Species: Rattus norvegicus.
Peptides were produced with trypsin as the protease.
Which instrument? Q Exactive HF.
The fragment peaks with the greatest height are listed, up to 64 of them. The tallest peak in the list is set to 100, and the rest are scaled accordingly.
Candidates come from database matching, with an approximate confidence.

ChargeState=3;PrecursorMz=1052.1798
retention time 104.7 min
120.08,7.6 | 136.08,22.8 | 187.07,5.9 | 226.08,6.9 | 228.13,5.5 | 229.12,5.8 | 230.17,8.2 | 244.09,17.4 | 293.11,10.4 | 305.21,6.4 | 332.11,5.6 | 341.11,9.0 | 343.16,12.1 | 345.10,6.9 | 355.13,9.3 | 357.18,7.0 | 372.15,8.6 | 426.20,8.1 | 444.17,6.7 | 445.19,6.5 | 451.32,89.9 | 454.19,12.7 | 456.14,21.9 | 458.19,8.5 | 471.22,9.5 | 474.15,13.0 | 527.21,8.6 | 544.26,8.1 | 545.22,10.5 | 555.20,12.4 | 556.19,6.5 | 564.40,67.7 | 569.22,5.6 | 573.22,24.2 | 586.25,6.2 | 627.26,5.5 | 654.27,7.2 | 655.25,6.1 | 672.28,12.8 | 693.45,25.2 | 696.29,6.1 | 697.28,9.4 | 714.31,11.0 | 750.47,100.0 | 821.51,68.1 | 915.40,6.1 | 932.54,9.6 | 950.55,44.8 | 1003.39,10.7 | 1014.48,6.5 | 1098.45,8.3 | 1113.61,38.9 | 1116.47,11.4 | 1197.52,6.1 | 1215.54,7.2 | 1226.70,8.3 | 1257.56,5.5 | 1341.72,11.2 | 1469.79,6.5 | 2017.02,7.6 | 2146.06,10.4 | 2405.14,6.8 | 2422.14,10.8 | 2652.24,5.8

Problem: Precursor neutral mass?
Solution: From (m/z − 1.00728) × 3 we get 3153.518 Da.

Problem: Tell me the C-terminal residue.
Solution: That is lysine (K).

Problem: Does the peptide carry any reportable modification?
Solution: Yes. The peptide carries the following: a TMTpro tag on K25.

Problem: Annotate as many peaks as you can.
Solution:
136.08 imm(Y)
187.07 internal GE
226.08 b2-H2O
228.13 internal VQ
229.12 internal DL
244.09 b2
293.11 internal YE
305.21 cleaved tag
332.11 internal SED
341.11 b3-H2O
343.16 internal QDV
345.10 internal NDD
357.18 internal QDL
372.15 internal QQD
444.17 internal NDDV
445.19 internal SEDL
451.32 y1
456.14 b4-H2O
458.19 internal DVQD
471.22 internal VQQD
474.15 b4
545.22 a5
555.20 b5-H2O
556.19 b5-NH3
564.40 y2
573.22 b5
654.27 b6-H2O
655.25 b6-NH3
672.28 b6
693.45 y3
750.47 y4
821.51 y5
932.54 y6-H2O
950.55 y6
1003.39 b9
1098.45 b10-H2O
1113.61 y7
1116.47 b10
1197.52 b11-H2O
1215.54 b11
1226.70 y8
1341.72 y9
1469.79 y10

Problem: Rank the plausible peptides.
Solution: ENDDVVSEDLVQQDVQDLYEAGELK(tmtpro)
Est. probability: 0.99
Other candidates: none in contention

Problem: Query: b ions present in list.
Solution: b2, b4, b5, b6, b9, b10 and b11.

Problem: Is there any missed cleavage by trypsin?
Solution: Zero.